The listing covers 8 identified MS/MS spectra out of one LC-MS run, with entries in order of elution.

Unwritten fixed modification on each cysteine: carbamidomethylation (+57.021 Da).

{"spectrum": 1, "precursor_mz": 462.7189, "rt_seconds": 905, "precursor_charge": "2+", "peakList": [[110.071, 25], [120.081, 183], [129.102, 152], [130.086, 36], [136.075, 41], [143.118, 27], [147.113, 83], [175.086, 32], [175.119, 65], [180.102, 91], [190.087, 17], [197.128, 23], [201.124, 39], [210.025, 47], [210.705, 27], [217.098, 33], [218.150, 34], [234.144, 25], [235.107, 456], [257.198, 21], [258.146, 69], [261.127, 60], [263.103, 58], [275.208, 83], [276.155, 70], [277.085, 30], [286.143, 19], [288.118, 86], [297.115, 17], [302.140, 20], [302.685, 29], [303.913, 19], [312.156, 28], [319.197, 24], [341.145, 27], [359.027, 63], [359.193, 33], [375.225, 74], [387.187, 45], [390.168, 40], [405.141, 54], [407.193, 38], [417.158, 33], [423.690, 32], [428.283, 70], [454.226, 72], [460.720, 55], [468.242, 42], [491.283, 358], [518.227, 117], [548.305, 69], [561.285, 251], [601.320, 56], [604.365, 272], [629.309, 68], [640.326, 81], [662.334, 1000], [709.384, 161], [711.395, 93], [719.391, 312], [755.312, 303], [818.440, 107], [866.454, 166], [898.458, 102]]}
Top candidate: DFTADVEK
Confidence: 95%
Calculated monoisotopic mass: 923.4236 Da
Precursor error: -0.4 ppm
Explained intensity: 41%
Bonds covered: 5 of 7
Measured neutral mass: 923.423 Da
Peak annotations:
mz,ion
120.08,imm F
129.10,y1-H2O
130.09,y1-NH3
147.11,y1
235.11,a2
258.15,y2-H2O
263.10,b2
276.16,y2
288.12,int TAD
375.23,y3
387.19,int TADV
561.29,y5
662.33,y6

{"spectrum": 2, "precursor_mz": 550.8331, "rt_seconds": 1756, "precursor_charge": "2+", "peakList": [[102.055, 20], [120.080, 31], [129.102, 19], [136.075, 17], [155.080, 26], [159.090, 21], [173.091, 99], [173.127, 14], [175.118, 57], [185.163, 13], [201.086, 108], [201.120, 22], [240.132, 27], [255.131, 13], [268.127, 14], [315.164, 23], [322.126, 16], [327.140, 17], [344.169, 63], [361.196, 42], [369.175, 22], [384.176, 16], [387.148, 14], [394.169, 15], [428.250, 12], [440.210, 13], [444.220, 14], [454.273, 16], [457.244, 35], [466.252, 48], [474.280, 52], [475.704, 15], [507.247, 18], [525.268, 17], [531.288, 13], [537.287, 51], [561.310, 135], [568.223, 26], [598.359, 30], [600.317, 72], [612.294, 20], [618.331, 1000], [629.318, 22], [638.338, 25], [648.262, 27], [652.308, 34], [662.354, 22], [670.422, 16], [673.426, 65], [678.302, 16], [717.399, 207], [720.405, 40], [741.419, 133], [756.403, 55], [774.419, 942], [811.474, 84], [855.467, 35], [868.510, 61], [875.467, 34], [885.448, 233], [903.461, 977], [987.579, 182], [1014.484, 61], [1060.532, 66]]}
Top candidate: ISGGISNILVK
Confidence: 90%
Calculated monoisotopic mass: 1099.6601 Da
Precursor error: -7.7 ppm
Explained intensity: 7%
Bonds covered: 5 of 10
Measured neutral mass: 1099.652 Da
Peak annotations:
mz,ion
129.10,y1-H2O
173.13,a2
201.12,b2
240.13,b3-H2O
315.16,b4
428.25,b5
612.29,b7-NH3
629.32,b7
673.43,y6
987.58,y10

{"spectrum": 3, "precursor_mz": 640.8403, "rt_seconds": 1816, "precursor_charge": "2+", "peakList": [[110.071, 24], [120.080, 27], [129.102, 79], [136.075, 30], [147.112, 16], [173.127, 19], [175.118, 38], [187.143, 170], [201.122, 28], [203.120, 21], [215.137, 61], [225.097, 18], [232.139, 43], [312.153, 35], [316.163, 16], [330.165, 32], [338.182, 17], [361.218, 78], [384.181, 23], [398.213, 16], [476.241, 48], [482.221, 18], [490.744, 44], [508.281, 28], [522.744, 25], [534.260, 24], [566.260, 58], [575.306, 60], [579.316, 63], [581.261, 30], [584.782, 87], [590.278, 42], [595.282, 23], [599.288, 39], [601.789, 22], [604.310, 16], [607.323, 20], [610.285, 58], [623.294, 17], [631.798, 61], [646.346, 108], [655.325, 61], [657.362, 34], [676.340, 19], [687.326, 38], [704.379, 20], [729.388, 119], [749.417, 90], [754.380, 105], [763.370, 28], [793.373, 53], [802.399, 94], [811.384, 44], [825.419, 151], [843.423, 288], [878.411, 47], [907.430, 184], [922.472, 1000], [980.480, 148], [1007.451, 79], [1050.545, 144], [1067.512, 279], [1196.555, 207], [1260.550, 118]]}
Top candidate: MVKPAFIFDGR
Confidence: 99%
Calculated monoisotopic mass: 1279.6747 Da
Precursor error: -6.8 ppm
Explained intensity: 28%
Bonds covered: 5 of 10
Measured neutral mass: 1279.666 Da
Peak annotations:
mz,ion
120.08,imm F
175.12,y1
203.12,a2
232.14,y2
316.16,int PAF
754.38,y6
825.42,y7
922.47,y8
Likely interfering peptide: TLESLLESHNM(+15.99)AVDVSR/3 at m/z 639.65, with b2 215.14, y3 361.22, y4 476.24, y6 646.35, y8 907.43, y11 1260.55

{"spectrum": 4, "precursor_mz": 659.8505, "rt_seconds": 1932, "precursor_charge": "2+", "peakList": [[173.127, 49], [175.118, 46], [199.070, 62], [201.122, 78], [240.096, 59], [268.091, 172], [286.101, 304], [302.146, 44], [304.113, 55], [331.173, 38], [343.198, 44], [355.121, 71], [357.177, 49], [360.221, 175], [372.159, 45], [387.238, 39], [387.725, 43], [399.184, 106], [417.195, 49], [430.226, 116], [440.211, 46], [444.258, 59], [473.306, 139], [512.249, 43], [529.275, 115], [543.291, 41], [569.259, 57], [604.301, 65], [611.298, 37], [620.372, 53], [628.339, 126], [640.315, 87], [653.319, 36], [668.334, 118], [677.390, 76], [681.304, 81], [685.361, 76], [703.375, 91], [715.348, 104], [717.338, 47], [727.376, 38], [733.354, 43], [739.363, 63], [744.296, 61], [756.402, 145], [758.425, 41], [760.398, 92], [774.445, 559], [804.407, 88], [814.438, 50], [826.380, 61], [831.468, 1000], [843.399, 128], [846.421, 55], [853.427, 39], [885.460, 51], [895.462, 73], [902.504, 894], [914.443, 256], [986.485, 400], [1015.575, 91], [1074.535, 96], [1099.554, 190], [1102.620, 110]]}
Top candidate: DTSLAGPGFINVK
Confidence: 99%
Calculated monoisotopic mass: 1317.6929 Da
Precursor error: -4.9 ppm
Explained intensity: 54%
Bonds covered: 9 of 12
Measured neutral mass: 1317.686 Da
Peak annotations:
mz,ion
173.13,int SL-CO
199.07,b2-H2O
201.12,int SL
286.10,b3-H2O
302.15,int PGF
304.11,b3
343.20,y3-NH3
360.22,y3
387.73,y7++
399.18,b4-H2O
417.20,b4
473.31,y4
529.28,int PGFIN
620.37,y5
628.34,int PGFINV
677.39,y6
774.45,y7
814.44,y8-NH3
831.47,y8
902.50,y9
1015.58,y10
1102.62,y11

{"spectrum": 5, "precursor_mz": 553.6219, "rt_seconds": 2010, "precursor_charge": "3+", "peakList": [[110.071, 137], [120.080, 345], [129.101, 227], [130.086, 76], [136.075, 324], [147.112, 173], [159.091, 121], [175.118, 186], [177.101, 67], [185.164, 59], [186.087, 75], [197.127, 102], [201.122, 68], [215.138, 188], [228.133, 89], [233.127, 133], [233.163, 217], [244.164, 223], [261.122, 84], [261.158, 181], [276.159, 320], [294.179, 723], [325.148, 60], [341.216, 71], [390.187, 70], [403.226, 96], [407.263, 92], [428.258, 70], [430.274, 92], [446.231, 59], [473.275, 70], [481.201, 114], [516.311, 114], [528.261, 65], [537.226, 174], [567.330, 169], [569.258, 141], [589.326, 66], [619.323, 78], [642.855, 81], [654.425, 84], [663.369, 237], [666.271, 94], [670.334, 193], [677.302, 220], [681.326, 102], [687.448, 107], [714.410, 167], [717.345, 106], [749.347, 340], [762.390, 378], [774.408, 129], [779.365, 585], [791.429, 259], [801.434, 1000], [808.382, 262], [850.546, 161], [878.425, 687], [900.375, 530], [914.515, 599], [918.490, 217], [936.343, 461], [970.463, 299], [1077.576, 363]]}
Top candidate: ENLQPYISFHAALR
Confidence: 98%
Calculated monoisotopic mass: 1657.8576 Da
Precursor error: -8.3 ppm
Explained intensity: 24%
Bonds covered: 6 of 13
Measured neutral mass: 1657.844 Da
Peak annotations:
mz,ion
110.07,imm H
120.08,imm F
136.08,imm Y
175.12,y1
430.27,y4
567.33,y5
801.43,y7
914.52,y8
1077.58,y9

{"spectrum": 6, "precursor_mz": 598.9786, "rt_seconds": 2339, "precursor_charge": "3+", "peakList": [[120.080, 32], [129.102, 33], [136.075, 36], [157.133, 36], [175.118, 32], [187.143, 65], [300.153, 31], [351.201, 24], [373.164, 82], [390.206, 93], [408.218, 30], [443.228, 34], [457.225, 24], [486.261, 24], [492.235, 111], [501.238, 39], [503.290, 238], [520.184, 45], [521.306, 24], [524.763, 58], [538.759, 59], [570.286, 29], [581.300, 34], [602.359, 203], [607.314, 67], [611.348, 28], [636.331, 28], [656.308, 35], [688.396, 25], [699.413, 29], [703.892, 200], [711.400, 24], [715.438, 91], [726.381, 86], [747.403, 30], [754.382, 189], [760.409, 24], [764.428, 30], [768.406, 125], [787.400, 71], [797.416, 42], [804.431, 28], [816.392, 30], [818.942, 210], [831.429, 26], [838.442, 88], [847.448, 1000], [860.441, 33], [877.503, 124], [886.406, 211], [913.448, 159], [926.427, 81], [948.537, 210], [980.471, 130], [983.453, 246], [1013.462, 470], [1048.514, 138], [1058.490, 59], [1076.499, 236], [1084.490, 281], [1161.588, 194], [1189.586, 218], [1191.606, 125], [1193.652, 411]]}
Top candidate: LADAESM(+15.99)IALKDLFNK
Confidence: 90%
Calculated monoisotopic mass: 1793.9233 Da
Precursor error: -5.2 ppm
Explained intensity: 12%
Bonds covered: 7 of 15
Measured neutral mass: 1793.914 Da
Peak annotations:
mz,ion
120.08,imm F
129.10,y1-H2O
157.13,a2
300.15,b3
408.22,y3
503.29,y4-H2O
521.31,y4
636.33,y5
747.40,y6-NH3
764.43,y6
816.39,b15-NH3++
877.50,y7
948.54,y8

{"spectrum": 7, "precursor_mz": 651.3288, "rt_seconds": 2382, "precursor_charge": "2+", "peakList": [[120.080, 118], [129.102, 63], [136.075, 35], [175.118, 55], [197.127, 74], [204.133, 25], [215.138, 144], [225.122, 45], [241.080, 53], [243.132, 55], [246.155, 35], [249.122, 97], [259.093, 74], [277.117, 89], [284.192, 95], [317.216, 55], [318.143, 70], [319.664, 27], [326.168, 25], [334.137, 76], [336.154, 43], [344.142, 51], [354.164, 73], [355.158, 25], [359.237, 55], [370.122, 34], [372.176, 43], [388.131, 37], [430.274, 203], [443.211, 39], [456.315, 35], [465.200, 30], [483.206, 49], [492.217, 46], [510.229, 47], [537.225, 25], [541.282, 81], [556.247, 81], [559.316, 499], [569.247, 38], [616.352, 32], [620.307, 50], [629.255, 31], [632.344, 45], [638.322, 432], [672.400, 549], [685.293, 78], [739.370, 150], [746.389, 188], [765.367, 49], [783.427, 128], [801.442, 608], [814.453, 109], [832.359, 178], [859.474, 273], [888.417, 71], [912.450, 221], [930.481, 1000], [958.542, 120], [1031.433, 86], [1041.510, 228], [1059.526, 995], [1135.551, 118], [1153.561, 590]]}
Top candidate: ELEEEIEALAR
Confidence: 99%
Calculated monoisotopic mass: 1300.6511 Da
Precursor error: -6.2 ppm
Explained intensity: 54%
Bonds covered: 9 of 10
Measured neutral mass: 1300.643 Da
Peak annotations:
mz,ion
175.12,y1
215.14,a2
225.12,b2-H2O
241.08,int EE-H2O
243.13,b2
246.16,y2
259.09,int EE
354.16,b3-H2O
359.24,y3
370.12,int EEE-H2O
372.18,b3
388.13,int EEE
430.27,y4
483.21,b4-H2O
559.32,y5
672.40,y6
783.43,y7-H2O
801.44,y7
930.48,y8
1041.51,y9-H2O
1059.53,y9
Likely interfering peptide: DDIVINFVNPR/2 at m/z 651.34, with b3 344.14, b4 443.21, y5 632.34, y6 746.39, y7 859.47, y8 958.54

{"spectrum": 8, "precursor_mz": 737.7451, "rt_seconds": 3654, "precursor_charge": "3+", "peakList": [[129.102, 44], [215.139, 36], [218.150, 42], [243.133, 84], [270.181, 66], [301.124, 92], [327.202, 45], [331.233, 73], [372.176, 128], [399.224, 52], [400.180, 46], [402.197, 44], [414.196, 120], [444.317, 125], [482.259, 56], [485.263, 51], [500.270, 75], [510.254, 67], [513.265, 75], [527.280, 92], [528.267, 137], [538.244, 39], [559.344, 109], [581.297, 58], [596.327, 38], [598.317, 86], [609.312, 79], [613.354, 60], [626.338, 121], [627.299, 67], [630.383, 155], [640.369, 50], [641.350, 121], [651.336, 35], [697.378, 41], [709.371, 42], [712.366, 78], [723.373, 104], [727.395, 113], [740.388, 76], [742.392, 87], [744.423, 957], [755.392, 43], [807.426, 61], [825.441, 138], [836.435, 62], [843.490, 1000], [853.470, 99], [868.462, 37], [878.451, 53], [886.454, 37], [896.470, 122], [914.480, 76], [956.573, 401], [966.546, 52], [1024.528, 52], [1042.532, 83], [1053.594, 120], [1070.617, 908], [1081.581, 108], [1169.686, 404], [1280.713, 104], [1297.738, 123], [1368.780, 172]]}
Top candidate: GVLEEITTAQVNLVNADLLAK
Confidence: 99%
Calculated monoisotopic mass: 2210.2158 Da
Precursor error: -1.1 ppm
Explained intensity: 79%
Bonds covered: 17 of 20
Measured neutral mass: 2210.213 Da
Peak annotations:
mz,ion
129.10,a2
215.14,int IT
218.15,y2
243.13,int LE
270.18,b3
327.20,int VNL
331.23,y3
372.18,int LEE
399.22,b4
400.18,int VNAD
402.20,int TTAQ
414.20,int NADL
444.32,y4
500.27,a5
510.25,b5-H2O
528.27,b5
559.34,y5
613.35,y6-NH3
630.38,y6
640.37,y12-H2O++
641.35,b6
727.40,y7-NH3
742.39,b7
744.42,y7
825.44,b8-H2O
843.49,y8
896.47,b9-H2O
914.48,b9
956.57,y9
1024.53,b10-H2O
1042.53,b10
1053.59,y10-NH3
1070.62,y10
1169.69,y11
1280.71,y12-NH3
1297.74,y12
1368.78,y13

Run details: This one is from Polytomella sp. SAG 198.80. Sample conditions: strain: SAG 198.80; material: cells; medium: HAP medium with acetate (1 gC/L); time: exponential growth phase. Enzymatic digestion was performed using trypsin. Instrument | Q Exactive HF.